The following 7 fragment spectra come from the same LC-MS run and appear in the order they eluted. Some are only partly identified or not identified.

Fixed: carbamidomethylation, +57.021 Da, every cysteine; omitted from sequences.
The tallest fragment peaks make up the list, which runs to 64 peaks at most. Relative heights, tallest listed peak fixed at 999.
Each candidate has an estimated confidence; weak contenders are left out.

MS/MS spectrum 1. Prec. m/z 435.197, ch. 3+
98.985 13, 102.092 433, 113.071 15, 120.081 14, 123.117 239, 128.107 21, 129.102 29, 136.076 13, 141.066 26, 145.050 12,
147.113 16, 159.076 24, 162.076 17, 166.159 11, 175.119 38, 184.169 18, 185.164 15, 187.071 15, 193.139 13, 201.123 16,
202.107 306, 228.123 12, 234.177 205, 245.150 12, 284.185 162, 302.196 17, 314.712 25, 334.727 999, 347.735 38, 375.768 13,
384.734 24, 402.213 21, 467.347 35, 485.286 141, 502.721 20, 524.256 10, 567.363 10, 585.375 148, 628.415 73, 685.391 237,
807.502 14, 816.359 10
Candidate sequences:
1) ADLGMEVM(+15.99)HER, medium, 80%
2) ADLGM(+15.99)EVMHER, very low, 10%
Same sequence; the site is what is uncertain.
Fragment annotation for the first candidate:
98.985 13 "n/a", 102.092 433 "n/a", 113.071 15 "n/a", 120.081 14 "n/a", 123.117 239 "n/a", 128.107 21 "n/a", 129.102 29 "n/a", 136.076 13 "n/a", 141.066 26 "n/a", 145.050 12 "n/a",
147.113 16 "n/a", 159.076 24 "a2+", 162.076 17 "n/a", 166.159 11 "n/a", 175.119 38 "y1+", 184.169 18 "n/a", 185.164 15 "n/a", 187.071 15 "b2+", 193.139 13 "n/a", 201.123 16 "n/a",
202.107 306 "n/a", 228.123 12 "n/a", 234.177 205 "n/a", 245.150 12 "n/a", 284.185 162 "n/a", 302.196 17 "n/a", 314.712 25 "n/a", 334.727 999 "n/a", 347.735 38 "n/a", 375.768 13 "n/a",
384.734 24 "n/a", 402.213 21 "n/a", 467.347 35 "n/a", 485.286 141 "n/a", 502.721 20 "y8++", 524.256 10 "y4-CH4SO+", 567.363 10 "n/a", 585.375 148 "n/a", 628.415 73 "n/a", 685.391 237 "n/a",
807.502 14 "n/a", 816.359 10 "y6+"

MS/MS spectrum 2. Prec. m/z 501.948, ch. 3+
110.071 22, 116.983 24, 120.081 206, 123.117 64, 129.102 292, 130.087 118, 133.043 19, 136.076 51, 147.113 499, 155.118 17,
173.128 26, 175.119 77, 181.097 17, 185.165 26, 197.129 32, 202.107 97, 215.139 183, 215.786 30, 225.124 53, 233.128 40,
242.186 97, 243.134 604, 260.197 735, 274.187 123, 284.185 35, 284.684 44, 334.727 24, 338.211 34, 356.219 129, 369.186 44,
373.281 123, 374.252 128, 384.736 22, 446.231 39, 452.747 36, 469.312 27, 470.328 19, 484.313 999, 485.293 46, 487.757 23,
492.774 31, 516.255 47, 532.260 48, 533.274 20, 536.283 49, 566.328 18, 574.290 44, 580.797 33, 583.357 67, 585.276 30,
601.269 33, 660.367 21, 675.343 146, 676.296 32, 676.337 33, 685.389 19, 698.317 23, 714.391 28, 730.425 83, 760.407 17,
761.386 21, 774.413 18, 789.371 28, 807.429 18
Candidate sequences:
1) KGVAINFVTQGDVR, fairly high, 90%
Calculated monoisotopic mass: 1502.8205 Da; Taxon: Ectocarpus siliculosus
Fragment annotation:
110.071 22 "n/a", 116.983 24 "n/a", 120.081 206 "F immonium", 123.117 64 "n/a", 129.102 292 "n/a", 130.087 118 "n/a", 133.043 19 "n/a", 136.076 51 "n/a", 147.113 499 "n/a", 155.118 17 "n/a",
173.128 26 "n/a", 175.119 77 "y1+", 181.097 17 "n/a", 185.165 26 "n/a", 197.129 32 "n/a", 202.107 97 "n/a", 215.139 183 "n/a", 215.786 30 "n/a", 225.124 53 "n/a", 233.128 40 "n/a",
242.186 97 "n/a", 243.134 604 "n/a", 260.197 735 "n/a", 274.187 123 "y2+", 284.185 35 "n/a", 284.684 44 "n/a", 334.727 24 "n/a", 338.211 34 "n/a", 356.219 129 "n/a", 369.186 44 "n/a",
373.281 123 "n/a", 374.252 128 "n/a", 384.736 22 "n/a", 446.231 39 "y4+", 452.747 36 "n/a", 469.312 27 "b5+", 470.328 19 "n/a", 484.313 999 "n/a", 485.293 46 "n/a", 487.757 23 "n/a",
492.774 31 "n/a", 516.255 47 "n/a", 532.260 48 "n/a", 533.274 20 "n/a", 536.283 49 "n/a", 566.328 18 "b6-NH3+", 574.290 44 "y5+", 580.797 33 "n/a", 583.357 67 "b6+", 585.276 30 "n/a",
601.269 33 "n/a", 660.367 21 "n/a", 675.343 146 "y6+", 676.296 32 "n/a", 676.337 33 "n/a", 685.389 19 "n/a", 698.317 23 "n/a", 714.391 28 "n/a", 730.425 83 "b7+", 760.407 17 "n/a",
761.386 21 "n/a", 774.413 18 "y7+", 789.371 28 "n/a", 807.429 18 "n/a"

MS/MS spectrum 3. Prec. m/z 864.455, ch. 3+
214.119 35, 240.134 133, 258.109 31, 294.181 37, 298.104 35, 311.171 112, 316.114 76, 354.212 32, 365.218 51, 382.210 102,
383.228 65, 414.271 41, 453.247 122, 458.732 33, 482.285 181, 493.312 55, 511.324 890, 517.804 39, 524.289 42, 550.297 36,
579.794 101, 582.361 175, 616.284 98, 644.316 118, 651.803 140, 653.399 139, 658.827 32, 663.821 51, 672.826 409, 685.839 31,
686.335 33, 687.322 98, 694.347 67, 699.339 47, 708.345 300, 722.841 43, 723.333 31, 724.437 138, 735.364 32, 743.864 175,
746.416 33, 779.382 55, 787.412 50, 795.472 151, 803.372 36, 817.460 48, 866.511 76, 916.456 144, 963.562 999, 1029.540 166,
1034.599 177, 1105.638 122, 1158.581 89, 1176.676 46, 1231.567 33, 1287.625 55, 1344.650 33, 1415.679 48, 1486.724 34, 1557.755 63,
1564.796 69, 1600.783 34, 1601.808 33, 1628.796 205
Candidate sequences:
1) IAIM(+15.99)RGEEIEEGAAAAPAAAAAPPVAK, high, 99%
Calculated monoisotopic mass: 2590.3425 Da; Taxon: Ectocarpus siliculosus
Fragment annotation:
214.119 35 "internal-AAA", 240.134 133 "internal-AAP", 258.109 31 "internal-EGA", 294.181 37 "internal-PPV", 298.104 35 "internal-GEE-H2O", 311.171 112 "internal-AAAP", 316.114 76 "internal-GEE", 354.212 32 "y8-NH3++", 365.218 51 "internal-APPV", 382.210 102 "internal-PAAAA",
383.228 65 "n/a", 414.271 41 "y4+", 453.247 122 "internal-PAAAAA", 458.732 33 "b8++", 482.285 181 "y11++", 493.312 55 "n/a", 511.324 890 "y5+", 517.804 39 "y12++", 524.289 42 "n/a", 550.297 36 "n/a",
579.794 101 "b10++", 582.361 175 "y6+", 616.284 98 "n/a", 644.316 118 "b11++", 651.803 140 "n/a", 653.399 139 "y7+", 658.827 32 "n/a", 663.821 51 "b12-H2O++", 672.826 409 "b12++", 685.839 31 "n/a",
686.335 33 "n/a", 687.322 98 "n/a", 694.347 67 "n/a", 699.339 47 "b13-H2O++", 708.345 300 "b13++", 722.841 43 "n/a", 723.333 31 "n/a", 724.437 138 "y8+", 735.364 32 "n/a", 743.864 175 "b14++",
746.416 33 "n/a", 779.382 55 "b15++", 787.412 50 "b7+", 795.472 151 "y9+", 803.372 36 "n/a", 817.460 48 "n/a", 866.511 76 "y10+", 916.456 144 "b8+", 963.562 999 "y11+", 1029.540 166 "b9+",
1034.599 177 "y12+", 1105.638 122 "y13+", 1158.581 89 "b10+", 1176.676 46 "y14+", 1231.567 33 "n/a", 1287.625 55 "b11+", 1344.650 33 "b12+", 1415.679 48 "b13+", 1486.724 34 "b14+", 1557.755 63 "b15+",
1564.796 69 "b16-CH4SO+", 1600.783 34 "n/a", 1601.808 33 "n/a", 1628.796 205 "b16+"

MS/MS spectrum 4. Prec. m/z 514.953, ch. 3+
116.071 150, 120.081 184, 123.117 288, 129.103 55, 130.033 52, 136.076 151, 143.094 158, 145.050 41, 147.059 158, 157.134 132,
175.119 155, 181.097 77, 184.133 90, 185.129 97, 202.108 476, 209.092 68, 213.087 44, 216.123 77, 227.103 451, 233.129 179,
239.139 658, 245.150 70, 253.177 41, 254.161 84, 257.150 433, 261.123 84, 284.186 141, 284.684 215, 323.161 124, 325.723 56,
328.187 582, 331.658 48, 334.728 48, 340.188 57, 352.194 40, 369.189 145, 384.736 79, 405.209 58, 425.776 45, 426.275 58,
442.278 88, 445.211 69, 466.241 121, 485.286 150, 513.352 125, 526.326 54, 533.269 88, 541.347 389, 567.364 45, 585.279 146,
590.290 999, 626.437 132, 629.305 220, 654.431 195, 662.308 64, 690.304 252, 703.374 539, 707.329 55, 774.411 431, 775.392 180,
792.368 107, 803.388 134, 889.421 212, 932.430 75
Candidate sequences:
1) RITAVIPYYGYAR, high, 99%
Calculated monoisotopic mass: 1541.8354 Da; Taxon: Ectocarpus siliculosus
Fragment annotation:
116.071 150 "n/a", 120.081 184 "n/a", 123.117 288 "n/a", 129.103 55 "n/a", 130.033 52 "n/a", 136.076 151 "Y immonium", 143.094 158 "n/a", 145.050 41 "n/a", 147.059 158 "n/a", 157.134 132 "n/a",
175.119 155 "y1+", 181.097 77 "n/a", 184.133 90 "n/a", 185.129 97 "n/a", 202.108 476 "n/a", 209.092 68 "n/a", 213.087 44 "n/a", 216.123 77 "n/a", 227.103 451 "n/a", 233.129 179 "n/a",
239.139 658 "n/a", 245.150 70 "n/a", 253.177 41 "n/a", 254.161 84 "n/a", 257.150 433 "n/a", 261.123 84 "n/a", 284.186 141 "n/a", 284.684 215 "n/a", 323.161 124 "n/a", 325.723 56 "n/a",
328.187 582 "n/a", 331.658 48 "n/a", 334.728 48 "n/a", 340.188 57 "n/a", 352.194 40 "n/a", 369.189 145 "n/a", 384.736 79 "n/a", 405.209 58 "n/a", 425.776 45 "n/a", 426.275 58 "n/a",
442.278 88 "b4+", 445.211 69 "y7++", 466.241 121 "y4+", 485.286 150 "n/a", 513.352 125 "a5+", 526.326 54 "n/a", 533.269 88 "n/a", 541.347 389 "b5+", 567.364 45 "n/a", 585.279 146 "n/a",
590.290 999 "n/a", 626.437 132 "a6+", 629.305 220 "y5+", 654.431 195 "b6+", 662.308 64 "n/a", 690.304 252 "n/a", 703.374 539 "n/a", 707.329 55 "n/a", 774.411 431 "n/a", 775.392 180 "n/a",
792.368 107 "y6+", 803.388 134 "n/a", 889.421 212 "y7+", 932.430 75 "n/a"

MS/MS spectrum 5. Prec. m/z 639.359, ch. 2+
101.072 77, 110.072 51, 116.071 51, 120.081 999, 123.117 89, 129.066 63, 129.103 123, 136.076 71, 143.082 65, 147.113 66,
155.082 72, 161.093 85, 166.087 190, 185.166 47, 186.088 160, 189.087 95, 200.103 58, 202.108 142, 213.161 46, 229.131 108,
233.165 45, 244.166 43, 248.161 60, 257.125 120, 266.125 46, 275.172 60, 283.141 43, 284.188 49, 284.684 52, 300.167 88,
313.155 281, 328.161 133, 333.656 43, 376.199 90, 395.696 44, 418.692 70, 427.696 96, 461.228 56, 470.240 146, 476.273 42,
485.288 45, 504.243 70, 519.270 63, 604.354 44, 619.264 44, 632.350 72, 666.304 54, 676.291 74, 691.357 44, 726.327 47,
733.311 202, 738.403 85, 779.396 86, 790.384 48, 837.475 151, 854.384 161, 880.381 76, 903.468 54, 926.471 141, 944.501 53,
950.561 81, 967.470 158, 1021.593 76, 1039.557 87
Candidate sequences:
1) GAGAAIVVYDITK, high, 99%
Calculated monoisotopic mass: 1276.7027 Da; Taxon: Ectocarpus siliculosus
Fragment annotation:
101.072 77 "a2+", 110.072 51 "n/a", 116.071 51 "n/a", 120.081 999 "n/a", 123.117 89 "n/a", 129.066 63 "b2+", 129.103 123 "y1-H2O+", 136.076 71 "Y immonium", 143.082 65 "n/a", 147.113 66 "y1+",
155.082 72 "n/a", 161.093 85 "n/a", 166.087 190 "n/a", 185.166 47 "n/a", 186.088 160 "b3+", 189.087 95 "n/a", 200.103 58 "n/a", 202.108 142 "n/a", 213.161 46 "n/a", 229.131 108 "a4+",
233.165 45 "n/a", 244.166 43 "n/a", 248.161 60 "y2+", 257.125 120 "b4+", 266.125 46 "n/a", 275.172 60 "n/a", 283.141 43 "n/a", 284.188 49 "n/a", 284.684 52 "n/a", 300.167 88 "a5+",
313.155 281 "n/a", 328.161 133 "b5+", 333.656 43 "n/a", 376.199 90 "n/a", 395.696 44 "n/a", 418.692 70 "n/a", 427.696 96 "n/a", 461.228 56 "n/a", 470.240 146 "n/a", 476.273 42 "y4+",
485.288 45 "n/a", 504.243 70 "n/a", 519.270 63 "n/a", 604.354 44 "n/a", 619.264 44 "n/a", 632.350 72 "n/a", 666.304 54 "n/a", 676.291 74 "n/a", 691.357 44 "n/a", 726.327 47 "n/a",
733.311 202 "n/a", 738.403 85 "y6+", 779.396 86 "n/a", 790.384 48 "n/a", 837.475 151 "y7+", 854.384 161 "n/a", 880.381 76 "n/a", 903.468 54 "n/a", 926.471 141 "n/a", 944.501 53 "n/a",
950.561 81 "y8+", 967.470 158 "n/a", 1021.593 76 "y9+", 1039.557 87 "n/a"
Probable co-eluting peptide: STM(+15.99)GPVHQIFF/2 at m/z 640.31, with y1+ 166.087, b2+ 189.087, y2+ 313.155, y5+ 691.357, b7+ 726.327, b8+ 854.384, y8+ 944.501, b9+ 967.470

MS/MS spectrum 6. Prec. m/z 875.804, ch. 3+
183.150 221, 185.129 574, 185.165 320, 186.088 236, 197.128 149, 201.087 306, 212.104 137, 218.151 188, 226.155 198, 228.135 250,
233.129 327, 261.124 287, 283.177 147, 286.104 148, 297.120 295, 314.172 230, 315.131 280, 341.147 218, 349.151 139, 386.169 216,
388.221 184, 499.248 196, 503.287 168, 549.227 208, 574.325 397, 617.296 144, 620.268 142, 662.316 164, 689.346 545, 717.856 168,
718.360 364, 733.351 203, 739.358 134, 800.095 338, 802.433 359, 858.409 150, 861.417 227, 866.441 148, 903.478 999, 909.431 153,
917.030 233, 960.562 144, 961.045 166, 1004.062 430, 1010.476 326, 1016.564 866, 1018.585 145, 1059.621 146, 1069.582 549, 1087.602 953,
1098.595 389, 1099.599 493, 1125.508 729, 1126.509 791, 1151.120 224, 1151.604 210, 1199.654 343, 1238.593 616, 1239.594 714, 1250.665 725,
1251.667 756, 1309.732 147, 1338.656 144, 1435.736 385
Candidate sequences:
1) INPYMSSPAHIELILSEKEVQVK, fairly high, 90%
Calculated monoisotopic mass: 2624.3884 Da; Taxon: Ectocarpus siliculosus
Fragment annotation:
183.150 221 "n/a", 185.129 574 "n/a", 185.165 320 "n/a", 186.088 236 "n/a", 197.128 149 "n/a", 201.087 306 "n/a", 212.104 137 "n/a", 218.151 188 "n/a", 226.155 198 "n/a", 228.135 250 "b2+",
233.129 327 "n/a", 261.124 287 "n/a", 283.177 147 "n/a", 286.104 148 "n/a", 297.120 295 "n/a", 314.172 230 "n/a", 315.131 280 "n/a", 341.147 218 "n/a", 349.151 139 "n/a", 386.169 216 "n/a",
388.221 184 "n/a", 499.248 196 "n/a", 503.287 168 "n/a", 549.227 208 "n/a", 574.325 397 "n/a", 617.296 144 "n/a", 620.268 142 "n/a", 662.316 164 "b12-NH3++", 689.346 545 "n/a", 717.856 168 "n/a",
718.360 364 "b13-H2O++", 733.351 203 "n/a", 739.358 134 "n/a", 800.095 338 "y21+++", 802.433 359 "n/a", 858.409 150 "n/a", 861.417 227 "n/a", 866.441 148 "n/a", 903.478 999 "n/a", 909.431 153 "n/a",
917.030 233 "y16++", 960.562 144 "y17++", 961.045 166 "n/a", 1004.062 430 "y18++", 1010.476 326 "n/a", 1016.564 866 "n/a", 1018.585 145 "n/a", 1059.621 146 "y9+", 1069.582 549 "y19++", 1087.602 953 "n/a",
1098.595 389 "n/a", 1099.599 493 "n/a", 1125.508 729 "n/a", 1126.509 791 "n/a", 1151.120 224 "y20++", 1151.604 210 "n/a", 1199.654 343 "y21++", 1238.593 616 "n/a", 1239.594 714 "n/a", 1250.665 725 "n/a",
1251.667 756 "n/a", 1309.732 147 "n/a", 1338.656 144 "n/a", 1435.736 385 "n/a"
Probable co-eluting peptide: IAEGQYALTIDAGDIAK/2 at m/z 874.96, with b2+ 185.129, y2+ 218.151, b3+ 314.172, y5+ 503.287, y6+ 574.325, y7+ 689.346, b7+ 733.351, y8+ 802.433, y9+ 903.478, y10+ 1016.564, y11+ 1087.602, y12+ 1250.665

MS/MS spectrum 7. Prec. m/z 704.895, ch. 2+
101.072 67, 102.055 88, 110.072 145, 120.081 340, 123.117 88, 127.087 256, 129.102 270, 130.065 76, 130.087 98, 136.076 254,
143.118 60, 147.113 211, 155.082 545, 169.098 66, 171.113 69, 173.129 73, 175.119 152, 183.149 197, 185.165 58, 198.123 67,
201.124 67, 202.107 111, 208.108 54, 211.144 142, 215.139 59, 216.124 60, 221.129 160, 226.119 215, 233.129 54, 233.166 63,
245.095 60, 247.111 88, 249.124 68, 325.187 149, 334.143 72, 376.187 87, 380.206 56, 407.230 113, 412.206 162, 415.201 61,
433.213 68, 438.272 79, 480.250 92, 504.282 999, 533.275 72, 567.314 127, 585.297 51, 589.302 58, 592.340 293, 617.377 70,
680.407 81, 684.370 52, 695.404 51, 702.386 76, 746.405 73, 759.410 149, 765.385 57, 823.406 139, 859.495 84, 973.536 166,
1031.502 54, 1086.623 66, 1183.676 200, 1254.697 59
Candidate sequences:
1) GPAPLNLEIPPYK, high, 99%
Calculated monoisotopic mass: 1407.7762 Da; Taxon: Ectocarpus siliculosus
Fragment annotation:
101.072 67 "n/a", 102.055 88 "E immonium", 110.072 145 "n/a", 120.081 340 "n/a", 123.117 88 "n/a", 127.087 256 "a2+", 129.102 270 "y1-H2O+", 130.065 76 "n/a", 130.087 98 "y1-NH3+", 136.076 254 "Y immonium",
143.118 60 "n/a", 147.113 211 "y1+", 155.082 545 "b2+", 169.098 66 "internal-PA", 171.113 69 "n/a", 173.129 73 "n/a", 175.119 152 "n/a", 183.149 197 "internal-PL-CO", 185.165 58 "n/a", 198.123 67 "a3+",
201.124 67 "n/a", 202.107 111 "n/a", 208.108 54 "b3-H2O+", 211.144 142 "internal-PL", 215.139 59 "n/a", 216.124 60 "n/a", 221.129 160 "n/a", 226.119 215 "b3+", 233.129 54 "n/a", 233.166 63 "n/a",
245.095 60 "n/a", 247.111 88 "n/a", 249.124 68 "n/a", 325.187 149 "internal-PLN", 334.143 72 "n/a", 376.187 87 "n/a", 380.206 56 "n/a", 407.230 113 "y3+", 412.206 162 "n/a", 415.201 61 "n/a",
433.213 68 "n/a", 438.272 79 "internal-PLNL", 480.250 92 "n/a", 504.282 999 "y4+", 533.275 72 "b6-NH3+", 567.314 127 "internal-PLNLE", 585.297 51 "n/a", 589.302 58 "n/a", 592.340 293 "y10++", 617.377 70 "n/a",
680.407 81 "n/a", 684.370 52 "n/a", 695.404 51 "n/a", 702.386 76 "n/a", 746.405 73 "y6+", 759.410 149 "n/a", 765.385 57 "n/a", 823.406 139 "n/a", 859.495 84 "y7+", 973.536 166 "y8+",
1031.502 54 "n/a", 1086.623 66 "y9+", 1183.676 200 "y10+", 1254.697 59 "n/a"

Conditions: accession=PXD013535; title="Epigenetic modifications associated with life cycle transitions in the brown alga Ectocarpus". The material is from Ectocarpus siliculosus. The digestion used trypsin. Tandem mass spectra were obtained on Q Exactive HF-X by means of HCD fragmentation.